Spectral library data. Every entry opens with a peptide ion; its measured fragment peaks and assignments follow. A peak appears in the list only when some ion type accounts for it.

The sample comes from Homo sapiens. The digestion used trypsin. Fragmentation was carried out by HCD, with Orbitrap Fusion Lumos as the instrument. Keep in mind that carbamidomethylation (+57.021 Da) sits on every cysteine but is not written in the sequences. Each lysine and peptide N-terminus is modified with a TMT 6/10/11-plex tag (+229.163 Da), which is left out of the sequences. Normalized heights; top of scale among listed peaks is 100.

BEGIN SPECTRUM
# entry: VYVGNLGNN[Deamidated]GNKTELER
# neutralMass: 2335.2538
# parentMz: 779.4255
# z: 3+
#m/z	Intensität	Zuordnung
175.119	25	y1
230.170	59	tag ion
301.244	18	a1
329.239	27	b1
417.247	11	y3
464.305	5	a2
492.303	27	b2
563.380	4	a3
579.825	9	y8-17^2+
588.334	100	y8^2+
591.372	17	b3
645.848	10	y9^2+
648.393	11	b4
731.377	5	y11^2+
762.434	21	b5
773.759	18	precursor-17^3+
873.457	10	y14^2+
875.516	9	b6
922.992	5	y15^2+
923.493	9	y15^2+ M+1
960.523	4	b14^2+
961.022	8	b14^2+ M+1
996.010	4	y16-17^2+
1004.523	10	y16^2+
1005.018	14	y16^2+ M+1
1081.579	6	b16^2+
1082.072	15	b16^2+ M+1
1161.611	24	b9
1175.653	12	y8
1290.677	4	y9
END SPECTRUM
Confidence: 99%